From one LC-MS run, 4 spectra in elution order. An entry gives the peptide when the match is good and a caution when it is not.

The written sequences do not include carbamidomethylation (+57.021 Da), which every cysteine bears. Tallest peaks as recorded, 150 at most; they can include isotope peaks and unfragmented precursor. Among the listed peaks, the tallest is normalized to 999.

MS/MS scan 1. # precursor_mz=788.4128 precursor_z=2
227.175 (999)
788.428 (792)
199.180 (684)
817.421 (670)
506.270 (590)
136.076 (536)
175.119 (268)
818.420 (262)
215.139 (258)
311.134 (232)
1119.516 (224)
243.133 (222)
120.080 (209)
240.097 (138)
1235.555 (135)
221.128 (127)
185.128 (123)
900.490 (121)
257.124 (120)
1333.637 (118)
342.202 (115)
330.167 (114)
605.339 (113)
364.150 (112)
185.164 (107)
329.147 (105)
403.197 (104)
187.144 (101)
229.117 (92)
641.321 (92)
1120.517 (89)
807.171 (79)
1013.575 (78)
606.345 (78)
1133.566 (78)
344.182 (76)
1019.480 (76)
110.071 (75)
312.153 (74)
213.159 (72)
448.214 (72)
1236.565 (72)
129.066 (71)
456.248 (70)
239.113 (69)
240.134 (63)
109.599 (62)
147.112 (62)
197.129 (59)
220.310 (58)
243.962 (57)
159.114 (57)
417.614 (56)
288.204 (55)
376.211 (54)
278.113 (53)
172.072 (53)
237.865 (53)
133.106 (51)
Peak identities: 175.119 [y1 +R] | 506.270 [y4 +PAY] | 605.339 [y5 +V] | 817.421 [y7 +PD] | 1019.480 [y9 +SD] | 1235.555 [y11 +DT] | 227.175 [b2 +LL] | 199.180 [a2] | 197.129 [VP internal] | 229.117 [ID internal] | 312.153 [PDV internal] | 330.167 [IDT internal] | 342.202 [LID internal] | 136.076 [imm(Y)] | 606.345 [y5 isotope] | 818.420 [y7 isotope] | 1236.565 [y11 isotope]
Best candidate: LLIDTSDPDVPAYR picked at isotope +1 - probable
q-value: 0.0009

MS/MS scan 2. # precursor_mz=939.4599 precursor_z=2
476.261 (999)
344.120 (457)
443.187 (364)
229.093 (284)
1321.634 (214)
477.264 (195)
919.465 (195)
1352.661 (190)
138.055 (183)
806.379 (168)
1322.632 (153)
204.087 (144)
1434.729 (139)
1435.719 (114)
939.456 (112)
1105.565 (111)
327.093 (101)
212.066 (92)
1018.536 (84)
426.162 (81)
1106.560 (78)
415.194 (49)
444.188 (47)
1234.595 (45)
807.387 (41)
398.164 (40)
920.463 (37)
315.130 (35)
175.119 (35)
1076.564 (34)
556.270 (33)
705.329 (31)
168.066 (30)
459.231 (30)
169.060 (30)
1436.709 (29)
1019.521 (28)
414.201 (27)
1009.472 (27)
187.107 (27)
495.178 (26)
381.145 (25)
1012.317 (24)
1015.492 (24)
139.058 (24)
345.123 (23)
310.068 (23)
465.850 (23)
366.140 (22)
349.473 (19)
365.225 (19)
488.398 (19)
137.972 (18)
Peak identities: 175.119 [y1 +R] | 476.261 [y4 +PGF] | 705.329 [y6 +ND] | 806.379 [y7 +T] | 919.465 [y8 +L] | 1018.536 [y9 +V] | 1105.565 [y10 +S] | 1234.595 [y11 +E] | 1321.634 [y12 +S] | 1434.729 [y13 +I] | 229.093 [b2 +NN] | 344.120 [b3 +D] | 443.187 [b4 +V] | 556.270 [b5 +I] | 459.231 [y4-NH3] | 212.066 [b2-NH3] | 327.093 [b3-NH3] | 426.162 [b4-NH3] | 415.194 [a4] | 187.107 [SV internal] | 345.123 [b3 isotope] | 444.188 [b4 isotope] | 477.264 [y4 isotope] | 807.387 [y7 isotope] | 920.463 [y8 isotope] | 1106.560 [y10 isotope] | 1322.632 [y12 isotope]
Best candidate: NNDVISESVLTNDPGFR picked at isotope +1 - confident
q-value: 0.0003

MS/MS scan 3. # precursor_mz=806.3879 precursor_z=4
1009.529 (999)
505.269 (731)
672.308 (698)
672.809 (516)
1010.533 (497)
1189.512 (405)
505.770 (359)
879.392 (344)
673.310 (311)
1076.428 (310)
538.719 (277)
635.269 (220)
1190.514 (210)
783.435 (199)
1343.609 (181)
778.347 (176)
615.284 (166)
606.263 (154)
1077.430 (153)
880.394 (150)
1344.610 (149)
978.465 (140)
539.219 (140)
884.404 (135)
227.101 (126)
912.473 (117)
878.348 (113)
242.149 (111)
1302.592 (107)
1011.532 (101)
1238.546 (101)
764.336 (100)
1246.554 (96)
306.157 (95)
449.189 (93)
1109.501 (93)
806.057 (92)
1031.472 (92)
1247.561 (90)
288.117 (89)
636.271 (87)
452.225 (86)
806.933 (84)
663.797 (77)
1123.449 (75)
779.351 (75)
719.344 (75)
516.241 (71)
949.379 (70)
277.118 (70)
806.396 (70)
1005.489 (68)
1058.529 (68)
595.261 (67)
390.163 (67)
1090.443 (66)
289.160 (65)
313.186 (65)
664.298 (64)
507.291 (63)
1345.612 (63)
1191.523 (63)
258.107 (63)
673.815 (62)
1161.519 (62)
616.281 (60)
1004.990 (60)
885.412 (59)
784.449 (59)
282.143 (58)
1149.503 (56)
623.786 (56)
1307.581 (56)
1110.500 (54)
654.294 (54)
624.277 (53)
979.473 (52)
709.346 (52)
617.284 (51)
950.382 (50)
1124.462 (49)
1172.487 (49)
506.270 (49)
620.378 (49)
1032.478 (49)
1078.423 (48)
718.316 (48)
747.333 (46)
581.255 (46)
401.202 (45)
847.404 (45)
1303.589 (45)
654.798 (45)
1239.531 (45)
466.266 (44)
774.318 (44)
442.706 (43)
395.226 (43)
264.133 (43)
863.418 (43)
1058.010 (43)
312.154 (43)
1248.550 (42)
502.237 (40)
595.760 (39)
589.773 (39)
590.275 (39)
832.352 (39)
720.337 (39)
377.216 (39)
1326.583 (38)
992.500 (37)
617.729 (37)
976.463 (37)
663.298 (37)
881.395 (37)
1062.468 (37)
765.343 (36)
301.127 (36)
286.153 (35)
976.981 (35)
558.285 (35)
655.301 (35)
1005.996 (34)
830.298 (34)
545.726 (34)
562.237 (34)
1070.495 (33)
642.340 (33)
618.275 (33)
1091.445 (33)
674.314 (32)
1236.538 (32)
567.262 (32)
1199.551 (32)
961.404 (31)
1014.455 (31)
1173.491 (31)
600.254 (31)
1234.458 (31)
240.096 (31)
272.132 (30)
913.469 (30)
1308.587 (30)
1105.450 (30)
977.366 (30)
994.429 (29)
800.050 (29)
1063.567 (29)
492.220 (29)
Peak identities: 289.160 [y2 +NR] | 449.189 [y3 +C] | 635.269 [y4 +W] | 878.348 [y6 +NE] | 949.379 [y7 +A] | 1062.468 [y8 +L] | 1149.503 [y9 +S] | 1246.554 [y10 +P] | 623.786 [y10^2+] | 1343.609 [y11 +P] | 672.308 [y11^2+] | 272.132 [y2-NH3] | 1326.583 [y11-NH3] | 663.298 [y11-H2O^2+] | 663.797 [y11-NH3^2+] | 720.337 [y12-NH3^2+] | 282.143 [b3-NH3] | 452.225 [b5-H2O] | 615.284 [b6-H2O] | 1105.450 [b10-NH3] | 288.117 [SEA internal] | 313.186 [ALQ internal] | 395.226 [LPPS internal] | 401.202 [ISEA internal] | 466.266 [PPSLA internal] | 636.271 [y4 isotope] | 664.298 [y11-NH3^2+ isotope] | 672.809 [y11^2+ isotope] | 673.310 [y11^2+ 2nd isotope] | 673.815 [y11^2+ 3rd isotope] | 950.382 [y7 isotope] | 1247.561 [y10 isotope] | 1344.610 [y11 isotope] | 1345.612 [y11 2nd isotope]
Best candidate: LANNGYTMQEISEALQLPPSLANEWCNR picked at isotope +3 - possible or LANN[Deamidated]GYTMQEISEALQLPPSLANEWCNR picked at isotope +2 - unlikely or LANNGYTMQ[Deamidated]EISEALQLPPSLANEWCNR picked at isotope +2 - unlikely
A deamidated peptide is hard to tell from a heavier isotope of the unmodified one.

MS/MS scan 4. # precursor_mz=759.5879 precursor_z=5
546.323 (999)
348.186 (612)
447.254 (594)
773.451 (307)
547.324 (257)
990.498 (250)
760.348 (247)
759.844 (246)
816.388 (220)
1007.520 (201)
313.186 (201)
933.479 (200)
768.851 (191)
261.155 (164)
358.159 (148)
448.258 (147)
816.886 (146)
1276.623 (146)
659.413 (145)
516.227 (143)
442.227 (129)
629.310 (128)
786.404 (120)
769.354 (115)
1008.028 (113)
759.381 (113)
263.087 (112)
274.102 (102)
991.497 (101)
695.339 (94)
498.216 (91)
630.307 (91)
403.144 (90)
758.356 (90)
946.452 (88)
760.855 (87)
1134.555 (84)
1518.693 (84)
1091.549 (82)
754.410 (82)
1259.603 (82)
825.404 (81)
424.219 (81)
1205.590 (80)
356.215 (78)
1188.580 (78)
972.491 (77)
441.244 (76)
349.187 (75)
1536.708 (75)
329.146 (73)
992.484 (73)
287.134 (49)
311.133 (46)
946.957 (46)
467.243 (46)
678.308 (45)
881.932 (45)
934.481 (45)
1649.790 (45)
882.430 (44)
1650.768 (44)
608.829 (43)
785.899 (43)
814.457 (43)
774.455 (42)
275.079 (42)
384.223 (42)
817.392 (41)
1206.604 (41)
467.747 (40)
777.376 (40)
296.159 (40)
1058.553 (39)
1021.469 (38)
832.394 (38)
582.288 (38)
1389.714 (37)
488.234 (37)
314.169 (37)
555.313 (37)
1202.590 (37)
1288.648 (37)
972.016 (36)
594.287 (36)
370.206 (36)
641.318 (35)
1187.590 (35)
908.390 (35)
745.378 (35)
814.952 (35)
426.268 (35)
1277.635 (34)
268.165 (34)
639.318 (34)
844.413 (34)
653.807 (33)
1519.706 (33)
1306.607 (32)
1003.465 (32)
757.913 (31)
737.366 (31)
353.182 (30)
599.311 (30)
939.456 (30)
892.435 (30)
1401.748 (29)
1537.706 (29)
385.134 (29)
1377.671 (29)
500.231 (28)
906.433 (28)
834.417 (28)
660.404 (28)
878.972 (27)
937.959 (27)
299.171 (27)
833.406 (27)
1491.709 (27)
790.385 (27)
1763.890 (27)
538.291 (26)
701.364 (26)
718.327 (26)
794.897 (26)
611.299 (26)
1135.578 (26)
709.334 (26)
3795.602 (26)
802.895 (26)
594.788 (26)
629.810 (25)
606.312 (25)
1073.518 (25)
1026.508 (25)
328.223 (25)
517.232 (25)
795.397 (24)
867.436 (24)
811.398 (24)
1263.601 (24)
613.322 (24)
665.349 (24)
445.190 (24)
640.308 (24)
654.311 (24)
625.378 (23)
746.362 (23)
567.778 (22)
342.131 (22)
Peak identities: 261.155 [y3 +GGK] | 348.186 [y4 +S] | 447.254 [y5 +V] | 546.323 [y6 +V] | 659.413 [y7 +I] | 773.451 [y8 +N] | 933.479 [y9 +C] | 467.243 [y9^2+] | 990.498 [y10 +G] | 1091.549 [y11 +T] | 1205.590 [y12 +N] | 1276.623 [y13 +A] | 1389.714 [y14 +I] | 794.897 [y16^2+ +QA] | 274.102 [b3 +SAD] | 403.144 [b4 +E] | 516.227 [b5 +L] | 629.310 [b6 +L] | 1306.607 [b12] | 653.807 [b12^2+] | 718.327 [b13^2+ +E] | 1536.708 [b14 +T] | 768.851 [b14^2+] | 1649.790 [b15 +I] | 825.404 [b15^2+] | 881.932 [b16^2+ +L] | 946.452 [b17^2+ +E] | 972.491 [y10-H2O] | 1187.590 [y12-H2O] | 594.287 [y12-H2O^2+] | 1259.603 [y13-NH3] | 785.899 [y16-H2O^2+] | 786.404 [y16-NH3^2+] | 385.134 [b4-H2O] | 498.216 [b5-H2O] | 611.299 [b6-H2O] | 709.334 [b13-H2O^2+] | 1518.693 [b14-H2O] | 816.388 [b15-H2O^2+] | 488.234 [a5] | 275.079 [CN internal] | 287.134 [ANT internal] | 296.159 [LEA-H2O internal] | 299.171 [IAN internal] | 311.133 [EAQ-H2O internal] | 313.186 [AQI internal] | 314.169 [LEA internal] | 328.223 [TIL internal] | 329.146 [EAQ internal] | 356.215 [ELL internal] | 358.159 [DEL internal] | 370.206 [QIQ internal] | 384.223 [QAIA internal] | 426.268 [IQAI internal] | 441.244 [AQIQ internal] | 442.227 [LEAQ internal] | 349.187 [y4 isotope] | 448.258 [y5 isotope] | 467.747 [y9^2+ isotope] | 517.232 [b5 isotope] | 547.324 [y6 isotope] | 594.788 [y12-H2O^2+ isotope] | 654.311 [b12^2+ isotope] | 769.354 [b14^2+ isotope] | 774.455 [y8 isotope] | 795.397 [y16^2+ isotope] | 816.886 [b15-H2O^2+ isotope] | 817.392 [b15-H2O^2+ 2nd isotope] | 882.430 [b16^2+ isotope] | 934.481 [y9 isotope] | 946.957 [b17^2+ isotope] | 991.497 [y10 isotope] | 1206.604 [y12 isotope] | 1277.635 [y13 isotope] | 1519.706 [b14-H2O isotope] | 1537.706 [b14 isotope]
Best candidate: SADELLEFSKGEETILEAQIQAIANTGCNIVVSGGK picked at isotope +2 - probable
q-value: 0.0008

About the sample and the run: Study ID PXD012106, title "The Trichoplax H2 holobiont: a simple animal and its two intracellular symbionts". The sample originates from Trichoplax sp. H2. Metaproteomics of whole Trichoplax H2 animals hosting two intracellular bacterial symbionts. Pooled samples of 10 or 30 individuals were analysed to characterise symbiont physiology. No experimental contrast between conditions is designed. Experimental condition: material: whole animals. Proteins were digested with trypsin. The spectra come from Q Exactive, and fragmentation was by HCD.